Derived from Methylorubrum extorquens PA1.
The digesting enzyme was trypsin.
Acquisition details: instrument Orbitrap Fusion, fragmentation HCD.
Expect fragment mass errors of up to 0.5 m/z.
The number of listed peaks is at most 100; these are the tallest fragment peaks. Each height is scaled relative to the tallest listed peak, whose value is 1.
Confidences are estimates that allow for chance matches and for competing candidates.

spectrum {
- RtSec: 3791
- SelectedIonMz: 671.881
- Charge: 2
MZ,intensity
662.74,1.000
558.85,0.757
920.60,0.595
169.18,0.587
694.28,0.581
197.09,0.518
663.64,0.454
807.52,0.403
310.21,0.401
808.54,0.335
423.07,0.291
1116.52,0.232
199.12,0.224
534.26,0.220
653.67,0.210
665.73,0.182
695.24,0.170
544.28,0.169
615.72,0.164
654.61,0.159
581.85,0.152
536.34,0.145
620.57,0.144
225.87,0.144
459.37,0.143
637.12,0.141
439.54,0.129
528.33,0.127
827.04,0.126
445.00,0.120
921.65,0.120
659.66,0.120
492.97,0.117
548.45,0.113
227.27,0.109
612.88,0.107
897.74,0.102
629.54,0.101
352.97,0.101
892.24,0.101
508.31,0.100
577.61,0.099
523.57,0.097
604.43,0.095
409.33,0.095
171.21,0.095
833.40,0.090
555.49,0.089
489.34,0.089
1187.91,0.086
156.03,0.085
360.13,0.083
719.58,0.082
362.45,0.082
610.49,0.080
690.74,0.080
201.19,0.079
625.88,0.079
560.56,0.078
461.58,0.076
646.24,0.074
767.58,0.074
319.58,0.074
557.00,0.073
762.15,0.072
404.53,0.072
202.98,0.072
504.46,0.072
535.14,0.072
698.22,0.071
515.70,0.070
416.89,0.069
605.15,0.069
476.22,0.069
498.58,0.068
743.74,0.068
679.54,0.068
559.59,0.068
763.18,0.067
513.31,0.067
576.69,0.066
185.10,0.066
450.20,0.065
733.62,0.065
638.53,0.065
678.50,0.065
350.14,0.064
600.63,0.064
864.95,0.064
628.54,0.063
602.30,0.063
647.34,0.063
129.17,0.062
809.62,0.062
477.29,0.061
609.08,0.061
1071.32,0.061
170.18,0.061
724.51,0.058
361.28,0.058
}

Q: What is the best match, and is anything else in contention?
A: ILPVILC(+57.02)GGSGTR - 0.99

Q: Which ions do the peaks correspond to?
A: 534.26: y6, 694.28: y7, 807.52: y8, 920.60: y9, 1116.52: y11, 558.85: y11²⁺, 227.27: b2, 536.34: b5, 199.12: a2, 508.31: a5, 662.74: p-H2O²⁺, 535.14: y6+i, 695.24: y7+i, 921.65: y9+i